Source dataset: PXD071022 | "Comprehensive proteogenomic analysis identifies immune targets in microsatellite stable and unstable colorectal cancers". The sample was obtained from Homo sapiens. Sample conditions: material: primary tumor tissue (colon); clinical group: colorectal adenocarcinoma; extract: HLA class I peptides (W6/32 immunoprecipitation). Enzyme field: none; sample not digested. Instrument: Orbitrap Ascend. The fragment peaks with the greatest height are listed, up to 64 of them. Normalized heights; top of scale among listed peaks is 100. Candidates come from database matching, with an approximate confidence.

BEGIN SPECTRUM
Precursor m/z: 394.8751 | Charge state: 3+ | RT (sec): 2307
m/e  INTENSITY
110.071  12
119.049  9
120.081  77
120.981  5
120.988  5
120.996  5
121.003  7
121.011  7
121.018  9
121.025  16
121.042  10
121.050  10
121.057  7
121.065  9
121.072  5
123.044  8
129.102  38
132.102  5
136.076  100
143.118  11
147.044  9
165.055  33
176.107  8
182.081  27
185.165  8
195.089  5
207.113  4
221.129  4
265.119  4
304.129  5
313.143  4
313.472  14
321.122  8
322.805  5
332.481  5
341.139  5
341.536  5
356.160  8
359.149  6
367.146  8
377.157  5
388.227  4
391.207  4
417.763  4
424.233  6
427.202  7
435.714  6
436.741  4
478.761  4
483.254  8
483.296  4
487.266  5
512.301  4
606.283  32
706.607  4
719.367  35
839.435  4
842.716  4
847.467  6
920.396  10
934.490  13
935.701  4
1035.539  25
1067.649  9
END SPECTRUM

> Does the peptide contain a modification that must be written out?
None.

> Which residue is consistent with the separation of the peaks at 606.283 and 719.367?
The match is leucine or isoleucine (L/I): gap 113.084, residue mass 113.084.

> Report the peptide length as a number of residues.
Length: 9 residues.

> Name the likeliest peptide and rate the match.
FTSKLHRMY
Posterior probability: 0.99

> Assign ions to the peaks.
imm(H)	110.071
imm(F)	120.081
imm(Y)	136.076
y1	182.081
a2	221.129
y6++	424.233
y4	606.283
y5	719.367
y6	847.467
y7	934.490
y8	1035.539

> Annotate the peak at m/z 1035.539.
Peak m/z 1035.539 -> y8: the last 8 residues (TSKLHRMY), charge 1+.